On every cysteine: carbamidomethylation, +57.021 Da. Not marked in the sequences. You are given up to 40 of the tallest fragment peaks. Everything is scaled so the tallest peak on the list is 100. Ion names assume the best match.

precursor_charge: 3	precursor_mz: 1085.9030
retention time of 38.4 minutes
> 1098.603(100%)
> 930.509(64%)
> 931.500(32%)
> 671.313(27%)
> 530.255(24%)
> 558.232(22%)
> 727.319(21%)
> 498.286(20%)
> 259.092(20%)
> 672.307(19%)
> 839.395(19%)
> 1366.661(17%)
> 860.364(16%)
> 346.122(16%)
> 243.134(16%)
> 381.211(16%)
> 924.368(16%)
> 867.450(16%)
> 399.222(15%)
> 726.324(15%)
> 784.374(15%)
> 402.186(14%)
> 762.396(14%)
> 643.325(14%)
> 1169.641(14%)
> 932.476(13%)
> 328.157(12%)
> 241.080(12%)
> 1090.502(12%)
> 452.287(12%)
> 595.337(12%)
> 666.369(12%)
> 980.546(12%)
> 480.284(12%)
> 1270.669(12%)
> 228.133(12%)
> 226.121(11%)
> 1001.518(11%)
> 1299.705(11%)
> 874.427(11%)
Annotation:
930.509 y8
1098.603 y10 +PA
1169.641 y11 +A
1270.669 y12 +T
243.134 b2 +EL
399.222 b4 +VG
498.286 b5 +V
1299.705 b12
381.211 b4-H2O
480.284 b5-H2O
346.122 internal SEE
558.232 internal PATCQ
Plausible peptides:
* ELVGVLQQLGFDISEEEVTAPAPATCQILK - fairly confident
Molecular formula: C144H235N35O48S; Calculated mass: 3254.6744 Da; Bond coverage: 8 of 29; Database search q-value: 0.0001; Protein: Phospholysine phosphohistidine inorganic pyrophosphate phosphatase (Lhpp, Q9D7I5); Protein positions: 63-92; Taxon: Mus musculus; Measured neutral mass: 3254.687 Da; Residues the ladder does not order: E1-L2, V3-G4, L6-D12, I13-V18, P21-A22, P23-K30

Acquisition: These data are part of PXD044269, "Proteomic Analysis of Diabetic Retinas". Taxon: Mus musculus. Recorded for this sample: strain: C57BL/6J; material: retina; extract: global proteome (no glycan enrichment). Digestion enzyme: trypsin. The spectra were recorded on LTQ Orbitrap Velos.